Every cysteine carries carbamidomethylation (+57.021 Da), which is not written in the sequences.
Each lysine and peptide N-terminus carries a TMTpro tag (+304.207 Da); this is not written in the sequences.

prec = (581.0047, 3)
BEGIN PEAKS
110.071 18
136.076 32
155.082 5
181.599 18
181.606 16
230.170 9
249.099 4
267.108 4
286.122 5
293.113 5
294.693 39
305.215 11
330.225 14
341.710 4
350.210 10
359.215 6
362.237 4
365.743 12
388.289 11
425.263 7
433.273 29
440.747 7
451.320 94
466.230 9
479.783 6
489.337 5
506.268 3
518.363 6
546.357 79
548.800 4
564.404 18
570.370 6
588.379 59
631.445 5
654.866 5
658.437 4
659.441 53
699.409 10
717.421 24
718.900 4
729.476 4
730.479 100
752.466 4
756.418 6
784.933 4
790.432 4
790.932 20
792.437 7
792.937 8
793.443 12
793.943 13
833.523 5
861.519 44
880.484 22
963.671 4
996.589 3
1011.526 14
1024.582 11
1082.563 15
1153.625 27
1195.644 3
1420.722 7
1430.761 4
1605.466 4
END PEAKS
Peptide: GALIAMYEHK [99%]
Modified residues: only the fixed ones; Precursor error: +1.9 ppm; Share of listed intensity explained: 75%; Cleavages seen: 9 of 9; Organism: Mus musculus; Neutral mass: 1739.992 Da; Specificity: one end was not made by the enzyme; Order taken from the database: none
What each peak is:
| m/z | ion |
|---|---|
| 110.071 | imm. H |
| 136.076 | imm. Y |
| 249.099 | int. EH-H2O |
| 267.108 | int. EH |
| 293.113 | int. YE |
| 294.693 | y2²⁺ |
| 305.215 | tag ion |
| 350.210 | y3-H2O²⁺ |
| 359.215 | y3²⁺ |
| 362.237 | b1 |
| 433.273 | b2 |
| 440.747 | y4²⁺ |
| 451.320 | y1 |
| 506.268 | y5²⁺ |
| 518.363 | a3 |
| 546.357 | b3 |
| 570.370 | y2-H2O |
| 588.379 | y2 |
| 631.445 | a4 |
| 654.866 | y8²⁺ |
| 659.441 | b4 |
| 699.409 | y3-H2O |
| 717.421 | y3 |
| 730.479 | b5 |
| 833.523 | a6 |
| 861.519 | b6 |
| 880.484 | y4 |
| 996.589 | a7 |
| 1011.526 | y5 |
| 1024.582 | b7 |
| 1082.563 | y6 |
| 1153.625 | b8 |
| 1195.644 | y7 |

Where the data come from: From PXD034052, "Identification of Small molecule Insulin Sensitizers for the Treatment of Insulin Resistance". This one is from Mus musculus. Conditions of this sample: multiplex: pooled TMTpro-16plex channels of mixed experimental conditions. The proteins had been digested by trypsin. Spectra were recorded on Orbitrap Eclipse using HCD fragmentation.